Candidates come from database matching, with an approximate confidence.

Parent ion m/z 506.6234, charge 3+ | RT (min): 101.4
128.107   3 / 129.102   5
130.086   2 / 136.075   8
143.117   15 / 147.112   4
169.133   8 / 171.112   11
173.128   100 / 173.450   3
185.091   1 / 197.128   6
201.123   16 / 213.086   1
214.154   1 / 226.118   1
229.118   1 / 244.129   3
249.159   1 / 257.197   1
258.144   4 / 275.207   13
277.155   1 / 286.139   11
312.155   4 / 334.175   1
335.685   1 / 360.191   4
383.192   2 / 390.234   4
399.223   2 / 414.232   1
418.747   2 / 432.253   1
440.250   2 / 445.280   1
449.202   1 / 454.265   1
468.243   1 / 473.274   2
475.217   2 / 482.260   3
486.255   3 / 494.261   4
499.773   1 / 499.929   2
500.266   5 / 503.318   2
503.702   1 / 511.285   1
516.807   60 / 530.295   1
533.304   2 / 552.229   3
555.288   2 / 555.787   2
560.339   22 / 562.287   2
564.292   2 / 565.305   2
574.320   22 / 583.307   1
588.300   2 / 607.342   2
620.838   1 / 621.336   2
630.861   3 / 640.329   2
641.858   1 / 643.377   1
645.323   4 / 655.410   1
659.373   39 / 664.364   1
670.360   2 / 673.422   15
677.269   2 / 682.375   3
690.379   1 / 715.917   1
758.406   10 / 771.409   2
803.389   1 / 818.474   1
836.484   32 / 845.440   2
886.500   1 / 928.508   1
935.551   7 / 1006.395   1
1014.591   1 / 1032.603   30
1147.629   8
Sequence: SLGLDPVYLGIDKK (prob. 99%)
Mods: none
Precursor mass error: -1.1 ppm
Intensity explained: 86%
Backbone bonds with an ion: 13 of 13
Measured neutral mass: 1516.848 Da
Fragment annotation: y1 +K at 147.112 | y2 +K at 275.207 | y3 +D at 390.234 | y4 +I at 503.318 | y5 +G at 560.339 | y6 +L at 673.422 | y7 +Y at 836.484 | y7^2 at 418.747 | y8 +V at 935.551 | y9 +P at 1032.603 | y9^2 at 516.807 | y10 +D at 1147.629 | y10^2 at 574.320 | y11^2 +L at 630.861 | y12^2 +G at 659.373 | y13^2 +L at 715.917 | b2 +SL at 201.123 | b3 +G at 258.144 | b5 +LD at 486.255 | b6 +P at 583.307 | b7 +V at 682.375 | b8 +Y at 845.440 | y1-H2O at 129.102 | y1-NH3 at 130.086 | y2-H2O at 257.197 | y6-H2O at 655.410 | y7-H2O at 818.474 | y9-H2O at 1014.591 | b5-H2O at 468.243 | b7-H2O at 664.364 | a2 at 173.128 | internal LG-CO at 143.117 | internal PV-CO at 169.133 | internal LG at 171.112 | internal DP-CO at 185.091 | internal PV at 197.128 | internal DP at 213.086 | internal LD at 229.118 | internal DK at 244.129 | internal YL-CO at 249.159 | internal YL at 277.155 | internal GLD at 286.139 | internal DPV at 312.155 | internal YLG at 334.175 | internal PVY at 360.191 | internal GLDP at 383.192 | internal LGLD at 399.223 | internal GIDK at 414.232 | internal PVYL at 473.274 | internal DPVY at 475.217 | internal PVYLG at 530.295 | internal PVYLGI at 643.377 | imm. Y at 136.075
Another precursor seems to contribute: QFLENITHTLSGR, 3+, precursor 505.93. Ions: y4 at 432.253 | y5 at 533.304 | y6 at 670.360 | y7 at 771.409

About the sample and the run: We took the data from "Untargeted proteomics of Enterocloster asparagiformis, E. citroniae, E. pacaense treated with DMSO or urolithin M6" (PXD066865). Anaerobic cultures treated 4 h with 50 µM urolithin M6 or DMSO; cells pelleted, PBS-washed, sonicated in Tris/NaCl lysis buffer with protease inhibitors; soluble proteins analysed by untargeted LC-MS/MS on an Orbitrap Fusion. Recorded for this sample: material: cell lysate; treatment: vehicle (DMSO); time: 4 h. Digestion protease: trypsin. Run on Orbitrap Fusion.